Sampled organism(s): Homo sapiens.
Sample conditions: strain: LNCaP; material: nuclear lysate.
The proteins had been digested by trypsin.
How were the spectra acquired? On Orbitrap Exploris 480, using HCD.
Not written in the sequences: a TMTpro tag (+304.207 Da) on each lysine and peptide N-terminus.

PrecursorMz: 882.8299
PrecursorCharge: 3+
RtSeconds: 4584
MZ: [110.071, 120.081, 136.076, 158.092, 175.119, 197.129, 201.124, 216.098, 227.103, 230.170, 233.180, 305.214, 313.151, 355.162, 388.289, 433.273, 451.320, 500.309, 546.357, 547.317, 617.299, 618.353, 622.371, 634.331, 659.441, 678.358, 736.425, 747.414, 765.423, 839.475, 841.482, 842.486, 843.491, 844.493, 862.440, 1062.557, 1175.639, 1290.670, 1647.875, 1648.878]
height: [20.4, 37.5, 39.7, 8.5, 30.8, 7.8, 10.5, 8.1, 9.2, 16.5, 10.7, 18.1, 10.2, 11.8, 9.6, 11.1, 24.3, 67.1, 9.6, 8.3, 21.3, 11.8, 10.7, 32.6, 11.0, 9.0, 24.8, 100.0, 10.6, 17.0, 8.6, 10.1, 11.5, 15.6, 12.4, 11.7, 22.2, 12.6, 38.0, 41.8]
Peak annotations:
y1	175.119
y5	634.331
y6	747.414
y7	862.440
y9	1062.557
y10	1175.639
y11	1290.670
y14	1647.875
b3++	500.309
b5++	622.371
b7++	736.425
y1-NH3	158.092
y5-NH3	617.299
int. LS	201.124
int. SQ	216.098
int. PSQ	313.151
F immonium	120.081
intact tag	305.214
y14 iso1	1648.878
Sequence: KFDPFLDLSLDIPSQFR
Confidence: 99%
Molecular formula: C112[13C]14H194N24[15N]4O33 | Calculated mass: 2645.4714 Da | Precursor mass error: -1.3 ppm | Matched intensity: 65% | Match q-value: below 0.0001 | Species: Homo sapiens | Measured neutral mass: 2645.468 Da | Order not fixed by the main ion series: K1-D3, P4-F5, S9-L10, P13-F16